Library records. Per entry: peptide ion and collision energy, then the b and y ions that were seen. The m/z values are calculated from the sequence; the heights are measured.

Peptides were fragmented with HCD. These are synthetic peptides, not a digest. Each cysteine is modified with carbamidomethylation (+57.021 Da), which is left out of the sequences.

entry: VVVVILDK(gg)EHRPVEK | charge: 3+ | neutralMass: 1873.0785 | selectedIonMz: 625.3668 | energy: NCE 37
147.113 Th, 150 <y1> / 199.144 Th, 999 <b2> / 276.155 Th, 70 <y2> / 298.213 Th, 230 <b3> / 472.277 Th, 220 <y4> / 568.812 Th, 190 <y8++>
626.326 Th, 210 <y9++> / 628.378 Th, 230 <y5> / 682.868 Th, 390 <y10++> / 739.410 Th, 310 <y11++> / 765.437 Th, 370 <y6> / 788.944 Th, 190 <y12++>
838.478 Th, 190 <y13++> / 894.479 Th, 190 <y7> / 1136.617 Th, 170 <y8> / 1251.644 Th, 290 <y9> / 1364.728 Th, 240 <y10>

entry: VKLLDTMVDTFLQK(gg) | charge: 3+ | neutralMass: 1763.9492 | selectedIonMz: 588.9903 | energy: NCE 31
228.171 Th, 120 <b2> / 251.653 Th, 20 <y3++> / 261.156 Th, 999 <y1> / 325.187 Th, 30 <y4++> / 335.710 Th, 40 <b6++> / 341.255 Th, 40 <b3>
375.711 Th, 40 <y5++> / 389.214 Th, 519 <y2> / 401.231 Th, 70 <b7++> / 450.765 Th, 30 <b8++> / 454.339 Th, 90 <b4> / 482.759 Th, 10 <y7++>
502.298 Th, 519 <y3> / 508.278 Th, 60 <b9++> / 558.802 Th, 110 <b10++> / 569.366 Th, 130 <b5> / 632.336 Th, 70 <b11++> / 649.367 Th, 290 <y4>
670.413 Th, 370 <b6> / 750.414 Th, 220 <y5> / 801.454 Th, 749 <b7> / 833.448 Th, 20 <y13++> / 865.441 Th, 490 <y6> / 900.522 Th, 160 <b8>
964.510 Th, 190 <y7> / 1015.549 Th, 190 <b9> / 1116.597 Th, 150 <b10> / 1263.665 Th, 110 <b11>

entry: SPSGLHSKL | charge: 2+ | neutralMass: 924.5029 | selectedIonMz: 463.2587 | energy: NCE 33
132.102 Th, 90 <y1> / 185.092 Th, 549 <b2> / 260.197 Th, 160 <y2> / 272.124 Th, 80 <b3> / 290.148 Th, 30 <b6++> / 299.190 Th, 20 <y5++>
329.146 Th, 30 <b4> / 347.229 Th, 190 <y3> / 371.216 Th, 90 <y7++> / 397.711 Th, 70 <b8++> / 419.743 Th, 859 <y8++> / 442.230 Th, 30 <b5>
484.288 Th, 300 <y4> / 579.289 Th, 80 <b6> / 597.372 Th, 60 <y5> / 654.393 Th, 290 <y6> / 666.321 Th, 40 <b7> / 741.425 Th, 999 <y7>
794.416 Th, 50 <b8> / 838.478 Th, 110 <y8>

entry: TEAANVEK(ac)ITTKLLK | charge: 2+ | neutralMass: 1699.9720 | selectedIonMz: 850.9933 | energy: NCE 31
147.113 Th, 130 <y1> / 231.098 Th, 789 <b2> / 260.197 Th, 280 <y2> / 302.135 Th, 689 <b3> / 373.172 Th, 110 <b4> / 373.281 Th, 120 <y3>
487.215 Th, 150 <b5> / 586.283 Th, 330 <b6> / 602.424 Th, 90 <y5> / 664.911 Th, 110 <y11++> / 700.430 Th, 140 <y12++> / 703.471 Th, 300 <y6>
735.948 Th, 280 <y13++> / 816.555 Th, 300 <y7> / 986.661 Th, 410 <y8> / 1115.703 Th, 999 <y9> / 1214.772 Th, 500 <y10> / 1328.815 Th, 450 <y11>
1399.852 Th, 140 <y12>

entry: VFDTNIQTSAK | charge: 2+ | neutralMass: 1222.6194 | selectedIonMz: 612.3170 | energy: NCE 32
147.113 Th, 380 <y1> / 218.150 Th, 190 <y2> / 305.182 Th, 310 <y3> / 406.230 Th, 839 <y4> / 463.219 Th, 70 <b4> / 534.288 Th, 869 <y5>
647.372 Th, 430 <y6> / 761.415 Th, 999 <y7> / 1006.484 Th, 190 <b9>

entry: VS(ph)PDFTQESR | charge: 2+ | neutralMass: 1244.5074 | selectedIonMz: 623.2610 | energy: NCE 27
175.119 Th, 290 <y1> / 262.151 Th, 250 <y2> / 267.074 Th, 460 <b2> / 391.194 Th, 180 <y3> / 490.228 Th, 999 <y8++> / 519.252 Th, 390 <y4>
620.300 Th, 879 <y5> / 767.368 Th, 639 <y6> / 882.395 Th, 679 <y7> / 979.448 Th, 869 <y8> / 1146.446 Th, 60 <y9>

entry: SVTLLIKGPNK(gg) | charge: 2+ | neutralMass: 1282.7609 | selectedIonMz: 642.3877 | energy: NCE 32
187.108 Th, 360 <b2> / 261.156 Th, 190 <y1> / 288.155 Th, 500 <b3> / 375.199 Th, 50 <y2> / 401.239 Th, 230 <b4> / 442.272 Th, 50 <y7++>
472.251 Th, 230 <y3> / 498.814 Th, 30 <y8++> / 514.324 Th, 150 <b5> / 529.273 Th, 649 <y4> / 549.338 Th, 60 <y9++> / 627.408 Th, 30 <b6>
657.368 Th, 749 <y5> / 770.452 Th, 999 <y6> / 812.524 Th, 20 <b8> / 883.536 Th, 889 <y7> / 996.620 Th, 320 <y8> / 1023.620 Th, 40 <b10>
1097.668 Th, 400 <y9>

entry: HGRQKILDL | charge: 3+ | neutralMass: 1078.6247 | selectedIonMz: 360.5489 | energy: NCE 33
132.102 Th, 669 <y1> / 176.098 Th, 20 <b3++> / 195.088 Th, 90 <b2> / 240.127 Th, 70 <b4++> / 247.129 Th, 230 <y2> / 301.200 Th, 20 <y5++>
304.175 Th, 999 <b5++> / 351.189 Th, 130 <b3> / 360.717 Th, 549 <b6++> / 417.259 Th, 350 <b7++> / 471.790 Th, 10 <y8++> / 474.772 Th, 250 <b8++>
479.247 Th, 170 <b4> / 601.392 Th, 10 <y5> / 607.342 Th, 380 <b5> / 720.426 Th, 110 <b6>